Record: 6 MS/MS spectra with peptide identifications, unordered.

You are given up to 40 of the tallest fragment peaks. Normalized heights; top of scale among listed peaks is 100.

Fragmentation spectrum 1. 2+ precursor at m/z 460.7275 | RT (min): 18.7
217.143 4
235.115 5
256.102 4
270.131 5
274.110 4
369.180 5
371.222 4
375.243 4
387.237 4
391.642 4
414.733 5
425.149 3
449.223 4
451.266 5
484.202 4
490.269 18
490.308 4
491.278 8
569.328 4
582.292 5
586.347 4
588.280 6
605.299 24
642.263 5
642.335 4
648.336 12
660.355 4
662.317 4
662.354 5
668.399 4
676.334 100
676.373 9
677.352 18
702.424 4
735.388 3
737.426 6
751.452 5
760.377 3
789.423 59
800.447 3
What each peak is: 490.269 -> y4 | 605.299 -> y5 | 676.334 -> y6 | 789.423 -> y7
Assignment: MLADSVER (prob. 95%)

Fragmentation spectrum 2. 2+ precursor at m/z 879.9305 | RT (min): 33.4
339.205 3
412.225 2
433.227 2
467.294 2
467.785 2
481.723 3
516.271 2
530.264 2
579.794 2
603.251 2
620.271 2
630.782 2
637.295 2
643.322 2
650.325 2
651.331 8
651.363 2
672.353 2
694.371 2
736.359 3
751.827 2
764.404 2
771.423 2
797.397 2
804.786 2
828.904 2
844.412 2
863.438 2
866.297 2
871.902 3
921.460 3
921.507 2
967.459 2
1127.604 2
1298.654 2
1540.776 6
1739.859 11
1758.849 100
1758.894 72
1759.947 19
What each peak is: 643.322 -> b7-H2O | 651.331 -> y6 | 844.412 -> y16²⁺ | 1298.654 -> y12 | 1540.776 -> y15 | 1758.849 -> parent
Assignment: AFGGQSLDFGKGGQAYR (prob. 90%)

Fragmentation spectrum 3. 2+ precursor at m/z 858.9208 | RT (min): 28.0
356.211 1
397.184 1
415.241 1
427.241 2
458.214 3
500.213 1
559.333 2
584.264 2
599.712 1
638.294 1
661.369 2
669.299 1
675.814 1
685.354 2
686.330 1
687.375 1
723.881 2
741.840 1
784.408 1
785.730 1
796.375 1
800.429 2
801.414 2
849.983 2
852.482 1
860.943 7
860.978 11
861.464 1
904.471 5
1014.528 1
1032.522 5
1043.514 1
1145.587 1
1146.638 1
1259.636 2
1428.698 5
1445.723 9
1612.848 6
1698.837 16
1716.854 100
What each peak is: 415.241 -> y3-NH3 | 458.214 -> b4 | 661.369 -> y5 | 796.375 -> b7-NH3 | 801.414 -> y13²⁺ | 904.471 -> y7 | 1032.522 -> y8 | 1145.587 -> y9 | 1259.636 -> y10 | 1428.698 -> y11-NH3 | 1445.723 -> y11 | 1716.854 -> parent
Assignment: DGVWNLQNEQTKER (prob. 90%)

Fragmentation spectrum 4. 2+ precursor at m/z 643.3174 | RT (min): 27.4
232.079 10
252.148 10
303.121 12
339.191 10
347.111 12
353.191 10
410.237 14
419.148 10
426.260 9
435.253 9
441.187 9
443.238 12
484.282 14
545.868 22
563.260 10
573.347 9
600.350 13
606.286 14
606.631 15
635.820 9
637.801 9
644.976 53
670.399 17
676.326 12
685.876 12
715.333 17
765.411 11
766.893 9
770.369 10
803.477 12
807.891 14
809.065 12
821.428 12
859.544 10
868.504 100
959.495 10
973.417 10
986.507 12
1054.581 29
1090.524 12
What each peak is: 232.079 -> b2 | 573.347 -> y5 | 670.399 -> y6 | 868.504 -> y8
Assignment: AC[Carbamidomethyl]ADPTPIIDGR (prob. 90%)

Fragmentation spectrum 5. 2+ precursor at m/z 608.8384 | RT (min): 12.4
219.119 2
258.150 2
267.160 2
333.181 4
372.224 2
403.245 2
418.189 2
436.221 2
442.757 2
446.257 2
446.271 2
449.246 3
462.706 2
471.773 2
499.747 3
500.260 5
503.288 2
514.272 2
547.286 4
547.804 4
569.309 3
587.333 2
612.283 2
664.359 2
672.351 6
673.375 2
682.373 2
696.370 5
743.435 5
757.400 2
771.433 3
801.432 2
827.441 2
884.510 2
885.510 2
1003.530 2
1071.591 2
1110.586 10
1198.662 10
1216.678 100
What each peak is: 258.150 -> y2-H2O | 333.181 -> y3 | 442.757 -> b8²⁺ | 446.271 -> y4 | 672.351 -> b6 | 884.510 -> b8 | 885.510 -> b8 M+1 | 1216.678 -> parent
Assignment: ATRTQNVLGEK (prob. 90%)

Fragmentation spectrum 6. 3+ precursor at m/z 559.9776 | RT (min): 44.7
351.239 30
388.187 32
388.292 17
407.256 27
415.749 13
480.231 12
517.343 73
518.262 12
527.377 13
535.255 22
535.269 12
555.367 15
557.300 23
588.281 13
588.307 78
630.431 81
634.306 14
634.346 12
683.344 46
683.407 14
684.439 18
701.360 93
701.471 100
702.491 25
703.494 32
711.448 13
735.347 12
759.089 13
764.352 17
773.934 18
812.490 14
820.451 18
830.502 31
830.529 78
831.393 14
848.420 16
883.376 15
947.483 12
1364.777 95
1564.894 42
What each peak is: 351.239 -> y6²⁺ | 388.187 -> int(KDSG) | 388.292 -> y3 | 415.749 -> y7²⁺ | 480.231 -> b9-H2O²⁺ | 517.343 -> y4 | 557.300 -> b5 | 630.431 -> y5 | 683.344 -> b7-H2O | 684.439 -> y6-NH3 | 701.360 -> b7 | 701.471 -> y6 | 773.934 -> y14-H2O²⁺ | 812.490 -> y7-H2O | 830.502 -> y7 | 831.393 -> b8-NH3 | 848.420 -> b8 | 1364.777 -> y12 | 1564.894 -> y14
Assignment: [Acetyl]-ATVKDSGFEALEKLK (prob. 90%)

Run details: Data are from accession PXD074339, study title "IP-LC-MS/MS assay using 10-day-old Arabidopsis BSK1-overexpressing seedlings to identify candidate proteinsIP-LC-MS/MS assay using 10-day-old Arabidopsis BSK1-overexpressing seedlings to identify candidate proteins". This one is from Arabidopsis thaliana. Protease used: trypsin. Precursors were fragmented using CID; instrument: timsTOF Pro.